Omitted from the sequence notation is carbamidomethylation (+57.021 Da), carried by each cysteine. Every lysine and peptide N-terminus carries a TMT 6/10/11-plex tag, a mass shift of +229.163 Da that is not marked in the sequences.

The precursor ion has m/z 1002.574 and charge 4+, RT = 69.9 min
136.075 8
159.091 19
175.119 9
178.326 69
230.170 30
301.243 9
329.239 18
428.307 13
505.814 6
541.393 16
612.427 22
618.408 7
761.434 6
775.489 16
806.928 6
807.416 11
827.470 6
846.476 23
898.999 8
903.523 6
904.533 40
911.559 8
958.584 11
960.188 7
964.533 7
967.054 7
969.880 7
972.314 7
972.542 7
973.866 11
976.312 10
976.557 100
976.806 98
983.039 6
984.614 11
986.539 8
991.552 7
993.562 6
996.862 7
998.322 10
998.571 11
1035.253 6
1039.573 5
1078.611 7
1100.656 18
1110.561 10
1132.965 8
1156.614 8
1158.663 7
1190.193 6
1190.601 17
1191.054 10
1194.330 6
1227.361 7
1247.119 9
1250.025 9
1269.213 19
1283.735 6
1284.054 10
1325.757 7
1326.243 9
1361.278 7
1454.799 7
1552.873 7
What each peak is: 136.075 Imm-Y, 159.091 Imm-W, 175.119 y1, 230.170 tag ion, 301.243 a1, 329.239 b1, 428.307 b2, 505.814 y6^2+, 541.393 b3, 612.427 b4, 775.489 b5, 827.470 y18^3+, 846.476 y12^2+, 904.533 b6, 911.559 y5, 969.880 y22^3+, 983.039 y15^2+, 998.322 p-NH3^4+, 998.571 p-NH3^4+ 13C, 1035.253 y24^3+, 1078.611 b26^3+, 1100.656 b8, 1158.663 b18^2+, 1190.193 y17^2+, 1269.213 y19^2+, 1325.757 y20^2+, 1326.243 b21-H2O^2+, 1361.278 y21^2+
Peptide: VVLAYEPVWAIGTGKTATPQQAQEVHEKLR (almost certain, 99%)
Modified residues: only the fixed ones | Elemental formula: C174[13C]12H299N44[15N]3O50 | Intensity explained: 40% | Bond coverage: 18 of 29 | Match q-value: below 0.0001 | From protein: Triosephosphate isomerase (TPI1, P60174) | Position in protein: 161-190 | Species: Homo sapiens | Neutral mass: 4006.267 Da | Residues the ladder does not order: P7-V8, G14-K15, T16-T18, P19-E24, E27-L29

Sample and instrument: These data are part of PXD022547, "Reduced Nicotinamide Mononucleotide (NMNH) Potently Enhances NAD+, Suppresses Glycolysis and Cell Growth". Sample origin: Homo sapiens. Conditions of this sample: material: cultured cells. The protease used was trypsin. Spectra were recorded on Orbitrap Fusion Lumos using HCD fragmentation.